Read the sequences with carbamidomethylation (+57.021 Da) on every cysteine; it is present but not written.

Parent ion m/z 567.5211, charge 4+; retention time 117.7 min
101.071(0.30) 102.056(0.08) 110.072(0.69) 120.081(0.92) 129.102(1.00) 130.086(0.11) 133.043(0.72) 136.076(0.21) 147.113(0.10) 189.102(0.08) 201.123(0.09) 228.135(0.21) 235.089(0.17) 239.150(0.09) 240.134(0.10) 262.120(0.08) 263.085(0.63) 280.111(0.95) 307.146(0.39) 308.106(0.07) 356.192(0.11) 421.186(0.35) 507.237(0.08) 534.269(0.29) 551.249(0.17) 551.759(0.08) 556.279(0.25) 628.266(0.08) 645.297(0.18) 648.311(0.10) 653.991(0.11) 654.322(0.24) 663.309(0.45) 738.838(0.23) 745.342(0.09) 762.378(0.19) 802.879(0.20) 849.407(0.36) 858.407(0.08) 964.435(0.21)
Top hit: CFGGLQKVFEHDSVELNCK - almost certain, 99%
Mods: only the fixed ones; Cleavages seen: 11 of 18; Protein: S-formylglutathione hydrolase (ESD, P10768); Position in protein: 11-29; Neutral mass: 2266.055 Da
What each peak is:
129.102 y1-H2O
280.111 a2
120.081 imm. F
133.043 a1
110.072 imm. H
663.309 y5
307.146 y2
849.407 y7
421.186 y3
101.071 imm. Q
534.269 y4
654.322 y17 3+ 13C
738.838 y12 2+
964.435 y8
228.135 int(LN)
802.879 b14 2+
762.378 y6
645.297 y5-H2O
551.249 y9 2+
130.086 y1-NH3
653.991 y17 3+
356.192 int(GGLQ)
147.113 y1
745.342 y6-NH3
102.056 imm. E
858.407 b15-H2O 2+
262.120 int(FGG)
308.106 b2

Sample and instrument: Sample origin: Homo sapiens. Recorded for this sample: material: peripheral blood mononuclear cells; treatment: inflammatory stimulation plus dexamethasone; extract: cytoplasmic proteins. Protein cleavage by trypsin. The fragments were produced by HCD.